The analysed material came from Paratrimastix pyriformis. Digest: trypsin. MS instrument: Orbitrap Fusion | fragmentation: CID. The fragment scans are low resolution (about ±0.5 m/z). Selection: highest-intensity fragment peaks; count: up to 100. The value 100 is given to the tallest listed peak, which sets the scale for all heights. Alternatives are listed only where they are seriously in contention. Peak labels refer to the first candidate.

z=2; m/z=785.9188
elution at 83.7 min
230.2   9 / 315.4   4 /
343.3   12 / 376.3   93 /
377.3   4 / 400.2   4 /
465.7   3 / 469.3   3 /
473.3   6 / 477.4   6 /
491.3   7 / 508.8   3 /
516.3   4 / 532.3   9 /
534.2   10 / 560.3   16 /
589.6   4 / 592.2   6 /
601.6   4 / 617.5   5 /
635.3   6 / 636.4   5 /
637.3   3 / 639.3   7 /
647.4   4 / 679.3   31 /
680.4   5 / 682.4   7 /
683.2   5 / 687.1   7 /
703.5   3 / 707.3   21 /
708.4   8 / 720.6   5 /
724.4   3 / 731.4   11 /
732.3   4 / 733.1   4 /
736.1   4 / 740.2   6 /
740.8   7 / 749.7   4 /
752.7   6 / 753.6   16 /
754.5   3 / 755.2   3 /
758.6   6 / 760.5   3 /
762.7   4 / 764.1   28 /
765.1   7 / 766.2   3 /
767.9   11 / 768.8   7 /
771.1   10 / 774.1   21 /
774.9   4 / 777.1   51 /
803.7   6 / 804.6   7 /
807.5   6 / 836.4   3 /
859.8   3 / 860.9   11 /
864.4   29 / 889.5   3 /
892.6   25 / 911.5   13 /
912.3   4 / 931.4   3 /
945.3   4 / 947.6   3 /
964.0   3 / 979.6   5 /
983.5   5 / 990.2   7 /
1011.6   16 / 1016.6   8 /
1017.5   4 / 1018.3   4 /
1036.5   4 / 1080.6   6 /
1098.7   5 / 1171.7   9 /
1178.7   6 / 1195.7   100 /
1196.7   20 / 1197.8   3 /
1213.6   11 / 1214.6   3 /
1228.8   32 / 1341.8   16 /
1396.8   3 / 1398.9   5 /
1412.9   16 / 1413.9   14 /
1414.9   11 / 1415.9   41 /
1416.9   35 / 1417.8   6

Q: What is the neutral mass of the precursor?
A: 1569.823 Da, where the mass equals 2 times (m/z − 1.00728).

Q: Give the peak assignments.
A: 376.3 is y1 +K[+229.1629] | 491.3 is y2 +D | 592.2 is y3 +T | 679.3 is y4 +S | 807.5 is y5 +Q | 864.4 is y6 +G | 1011.6 is y7 +F | 1171.7 is y8 +C[+57.0215] | 1228.8 is y9 +G | 343.3 is b1 +[+229.1629]-L | 400.2 is b2 +G | 560.3 is b3 +C[+57.0215] | 707.3 is b4 +F | 892.6 is b6 +GQ | 979.6 is b7 +S | 1080.6 is b8 +T | 1195.7 is b9 +D | 473.3 is y2-H2O | 315.4 is a1 | 532.3 is a3 | 777.1 is p-H2O²⁺ | 377.3 is y1 13C | 680.4 is y4 13C | 708.4 is b4 13C | 1196.7 is b9 13C

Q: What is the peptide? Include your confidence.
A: [+229.1629]-LGC[+57.0215]FGQSTDK[+229.1629] (99%)

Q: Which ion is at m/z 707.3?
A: m/z 707.3 = b4; the first 4 residues (LGCF), charge 1+.